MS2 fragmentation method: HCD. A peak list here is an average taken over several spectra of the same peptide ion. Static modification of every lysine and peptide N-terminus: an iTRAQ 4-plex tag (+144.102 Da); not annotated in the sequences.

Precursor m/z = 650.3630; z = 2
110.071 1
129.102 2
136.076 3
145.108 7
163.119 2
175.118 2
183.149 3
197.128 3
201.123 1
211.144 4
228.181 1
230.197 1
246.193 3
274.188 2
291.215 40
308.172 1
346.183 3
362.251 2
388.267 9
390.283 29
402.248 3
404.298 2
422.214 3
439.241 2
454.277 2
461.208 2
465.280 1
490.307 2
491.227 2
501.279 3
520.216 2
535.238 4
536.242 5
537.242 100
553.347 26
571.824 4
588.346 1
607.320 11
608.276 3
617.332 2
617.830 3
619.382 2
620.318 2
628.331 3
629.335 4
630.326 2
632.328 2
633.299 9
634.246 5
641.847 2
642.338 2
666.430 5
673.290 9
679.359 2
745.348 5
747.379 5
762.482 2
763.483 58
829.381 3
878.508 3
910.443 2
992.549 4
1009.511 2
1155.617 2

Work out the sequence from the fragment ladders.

The precursor sits at m/z 650.3630 with charge 2+, so the neutral mass is 1298.711 Da.

From a start of water plus a proton (19.018), the y ions read from the C-terminal end:
y1 291.215: +272.197 = K(+144.10)
y2 390.283: +99.068 = V
y3 553.347: +163.064 = Y
y4 666.430: +113.083 = L/I
y5 763.483: +97.053 = P
y6 878.508: +115.025 = D
y7 992.549: +114.041 = N
Final y -> MH+: 307.17 = Y with the terminal +144.10

b series from the N-terminal end, starting value H+ (1.007):
b1 308.172: +307.165 = Y with the terminal +144.10
b2 422.214: +114.042 = N
b3 537.242: +115.028 = D
b5 747.379: +210.137 = a gap, perhaps L/I + P
b6 910.443: +163.064 = Y
b7 1009.511: +99.068 = V
Gap between the last b ion and the whole peptide (MH+, less water): 272.20 = K(+144.10)

We match the spectrum to YNDPIYVK, calculated mass 1298.711 Da. The ladders do not distinguish L from I.

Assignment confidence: 0.99
Peak labels: 136.076 (imm Y); 145.108 (whole tag); 183.149 (PI-28 internal); 211.144 (PI internal); 274.188 (y1-17); 291.215 (y1); 308.172 (b1); 390.283 (y2); 422.214 (b2); 520.216 (b3-17); 537.242 (b3); 553.347 (y3); 641.847 (precursor-17^2+); 642.338 (precursor-17^2+ isotope); 666.430 (y4); 747.379 (b5); 763.483 (y5); 878.508 (y6); 910.443 (b6); 992.549 (y7); 1009.511 (b7)